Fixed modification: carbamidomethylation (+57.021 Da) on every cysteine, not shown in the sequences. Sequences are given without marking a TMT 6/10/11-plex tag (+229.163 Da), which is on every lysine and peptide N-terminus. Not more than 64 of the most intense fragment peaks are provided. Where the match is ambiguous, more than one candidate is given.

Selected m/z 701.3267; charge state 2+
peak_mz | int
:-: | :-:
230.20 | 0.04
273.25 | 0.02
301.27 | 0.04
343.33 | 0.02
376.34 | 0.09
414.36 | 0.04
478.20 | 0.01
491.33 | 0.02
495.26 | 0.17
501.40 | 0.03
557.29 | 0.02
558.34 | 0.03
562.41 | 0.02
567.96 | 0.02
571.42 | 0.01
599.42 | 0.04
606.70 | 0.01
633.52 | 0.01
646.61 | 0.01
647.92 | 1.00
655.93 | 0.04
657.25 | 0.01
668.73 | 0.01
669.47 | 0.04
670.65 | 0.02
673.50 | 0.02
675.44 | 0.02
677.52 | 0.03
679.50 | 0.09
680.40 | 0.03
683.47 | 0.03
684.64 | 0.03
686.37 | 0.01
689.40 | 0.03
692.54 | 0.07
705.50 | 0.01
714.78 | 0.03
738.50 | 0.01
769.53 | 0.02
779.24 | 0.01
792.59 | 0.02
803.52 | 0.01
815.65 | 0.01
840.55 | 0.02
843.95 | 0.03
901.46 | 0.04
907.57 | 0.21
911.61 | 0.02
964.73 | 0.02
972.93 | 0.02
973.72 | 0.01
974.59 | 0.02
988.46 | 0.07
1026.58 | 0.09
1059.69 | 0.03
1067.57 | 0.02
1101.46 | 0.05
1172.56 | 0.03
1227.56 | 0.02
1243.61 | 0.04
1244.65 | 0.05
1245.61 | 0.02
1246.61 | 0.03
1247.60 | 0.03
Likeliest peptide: ALSGFSDCCR
P(correct): 99%
Modified residues: only the fixed ones
Elemental formula: C54[13C]4H93N16[15N]O19S2
Share of listed intensity explained: 26%
Backbone bonds with an ion: 8 of 9
Species: Homo sapiens
Precursor neutral mass: 1400.639 Da
Peptide ends: one end was not made by the enzyme
Annotated peaks:
  907.57 b7
  495.26 y3
  988.46 y8
  692.54 precursor-H2O++
  1101.46 y9
  414.36 b2
  901.46 y7
  301.27 b1
  677.52 a5
  558.34 b4
  501.40 b3
  1067.57 b8
  1227.56 b9
  705.50 b5

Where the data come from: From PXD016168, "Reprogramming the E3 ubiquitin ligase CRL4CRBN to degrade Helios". Source organism: Homo sapiens. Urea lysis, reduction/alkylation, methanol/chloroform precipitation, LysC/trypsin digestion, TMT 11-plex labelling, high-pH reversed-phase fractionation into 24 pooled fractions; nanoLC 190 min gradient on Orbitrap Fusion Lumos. Conditions of this sample: run type: fraction series; strain: Jurkat; material: cells; health: T-cell acute lymphoblastic leukemia cell line; time: 4 hours; tmt channels: vehicle (DMSO) x3, ALV1 1 µM, ALV2 1 µM; fraction: 24. The protein sample was treated with trypsin for digestion. Fragmentation: CID; instrument: Orbitrap Fusion Lumos. Expect fragment mass errors of up to 0.5 m/z.